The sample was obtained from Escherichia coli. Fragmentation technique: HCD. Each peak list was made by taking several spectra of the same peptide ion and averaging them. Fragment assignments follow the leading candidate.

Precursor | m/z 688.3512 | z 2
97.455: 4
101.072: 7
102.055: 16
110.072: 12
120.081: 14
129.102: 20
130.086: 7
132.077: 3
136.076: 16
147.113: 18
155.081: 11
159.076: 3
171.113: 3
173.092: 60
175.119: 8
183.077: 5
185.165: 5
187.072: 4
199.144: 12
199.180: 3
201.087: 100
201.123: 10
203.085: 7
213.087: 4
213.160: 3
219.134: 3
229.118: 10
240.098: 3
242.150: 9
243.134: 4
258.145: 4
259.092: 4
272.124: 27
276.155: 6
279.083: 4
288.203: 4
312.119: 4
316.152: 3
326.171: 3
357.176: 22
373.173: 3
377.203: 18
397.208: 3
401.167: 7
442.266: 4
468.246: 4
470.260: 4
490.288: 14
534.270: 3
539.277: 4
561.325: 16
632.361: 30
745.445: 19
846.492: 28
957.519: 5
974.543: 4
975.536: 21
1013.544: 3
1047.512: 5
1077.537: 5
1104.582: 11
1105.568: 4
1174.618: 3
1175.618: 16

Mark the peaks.
102.055,imm E
129.102,y1-18
130.086,y1-17
147.113,y1
173.092,a2
183.077,b2-18
201.087,b2
258.145,y2-18
259.092,int EQ[Deamidated]
272.124,b3
276.155,y2
373.173,a4
377.203,y3
401.167,b4
490.288,y4
561.325,y5
632.361,y6
745.445,y7
846.492,y8
957.519,y9-18
975.536,y9
1104.582,y10
1105.568,y10 isotope
1175.618,y11

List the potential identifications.
AEAEQ[Deamidated]TLAALTEK
Match confidence: very strong, 99%